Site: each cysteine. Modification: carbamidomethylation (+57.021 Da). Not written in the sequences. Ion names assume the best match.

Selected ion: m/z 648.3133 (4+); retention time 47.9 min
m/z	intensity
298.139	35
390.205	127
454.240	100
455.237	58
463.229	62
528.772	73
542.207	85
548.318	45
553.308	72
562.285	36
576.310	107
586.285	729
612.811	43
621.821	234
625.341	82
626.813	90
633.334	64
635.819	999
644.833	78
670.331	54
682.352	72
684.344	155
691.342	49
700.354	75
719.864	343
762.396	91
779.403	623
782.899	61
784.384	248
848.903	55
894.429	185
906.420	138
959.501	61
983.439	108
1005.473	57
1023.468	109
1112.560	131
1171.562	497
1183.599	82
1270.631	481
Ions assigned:
298.139 → int PAE
390.205 → y7++
454.240 → y4
455.237 → b7++
463.229 → int PEVH
528.772 → b8++
542.207 → int PAEED
553.308 → y5
576.310 → int PEVHL
586.285 → b9++
625.341 → b5
626.813 → b10-H2O++
633.334 → int PEVHLG
635.819 → b10++
682.352 → y6
684.344 → b11++
719.864 → b12++
762.396 → b6
779.403 → y7
784.384 → b13++
848.903 → b14++
894.429 → y8
906.420 → b15++
1023.468 → y9
1171.562 → b9
1270.631 → b10
Assignment: RKPQDHFFDVPAEEDPEVHLGQ, 99%
Monoisotopic mass: 2589.2248 Da
Precursor error: -0.3 ppm
Matched intensity: 84%
Measured neutral mass: 2589.224 Da
Specificity: one end was not made by the enzyme
Order taken from the database: R1-D5, H19-Q22

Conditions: Sample organism: Solanum tuberosum. Sample conditions: material: recombinant protein (GST-StBPA) in vitro kinase reaction; treatment: MBP-StBAK1 kinase domain. The enzyme used for digestion was trypsin. The data come from Q Exactive.